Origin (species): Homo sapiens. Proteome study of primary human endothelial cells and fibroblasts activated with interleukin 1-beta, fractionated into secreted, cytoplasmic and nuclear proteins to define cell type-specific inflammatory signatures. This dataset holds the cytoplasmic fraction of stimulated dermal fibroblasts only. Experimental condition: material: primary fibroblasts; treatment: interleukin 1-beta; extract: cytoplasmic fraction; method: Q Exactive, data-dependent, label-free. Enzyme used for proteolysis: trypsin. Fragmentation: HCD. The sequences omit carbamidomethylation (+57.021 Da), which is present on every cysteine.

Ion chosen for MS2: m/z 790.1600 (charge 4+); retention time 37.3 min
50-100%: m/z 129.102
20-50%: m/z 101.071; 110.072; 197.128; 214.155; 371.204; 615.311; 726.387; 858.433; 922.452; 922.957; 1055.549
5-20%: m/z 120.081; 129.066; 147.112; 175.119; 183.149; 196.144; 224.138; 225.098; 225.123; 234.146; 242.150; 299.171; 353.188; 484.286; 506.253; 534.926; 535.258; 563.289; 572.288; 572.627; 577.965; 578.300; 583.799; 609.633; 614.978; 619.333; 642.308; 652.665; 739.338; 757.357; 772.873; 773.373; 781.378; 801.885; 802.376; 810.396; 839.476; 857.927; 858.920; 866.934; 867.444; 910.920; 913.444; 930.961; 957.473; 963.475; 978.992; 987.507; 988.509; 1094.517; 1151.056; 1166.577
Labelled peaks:
y1 +K 147.11
y2 +S 234.15
y3 +H 371.20
y4 +L 484.29
y6 +NQ 726.39
y7 +I 839.48
y9 +SE 1055.55
y15+++ 577.97
b2 +QL 242.15
b13++ 810.40
b14++ +L 866.93
b14+++ 578.30
b15++ +Q 930.96
b16++ +L 987.51
b19+++ +QSE 773.37
y1-H2O 129.10
y10-NH3 1166.58
y10-NH3++ 583.80
b2-H2O 224.14
b2-NH3 225.12
b3-NH3 353.19
b12-H2O++ 772.87
b13-NH3++ 801.89
b14-H2O++ 857.93
b14-NH3++ 858.43
b15-NH3++ 922.45
b16-NH3++ 978.99
b19-NH3++ 1151.06
a1 101.07
a2 214.16
internal HS 225.10
internal GLQ 299.17
H immonium 110.07
b14++ iso1 867.44
b15-NH3++ iso1 922.96
Ranked matches:
1) QLQQQREEKEQHGLQLQSEINQLHSK as its M+1 isotope [fairly high, 90%]
Backbone bonds with an ion: 13 of 25 | From protein: Early endosome antigen 1 (EEA1, Q15075) | Species: Homo sapiens | Precursor neutral mass: 3156.611 Da (M+1 peak) | Residues the ladder does not order: Q1-L2, Q3-Q11, H12-G13, S18-E19, N21-Q22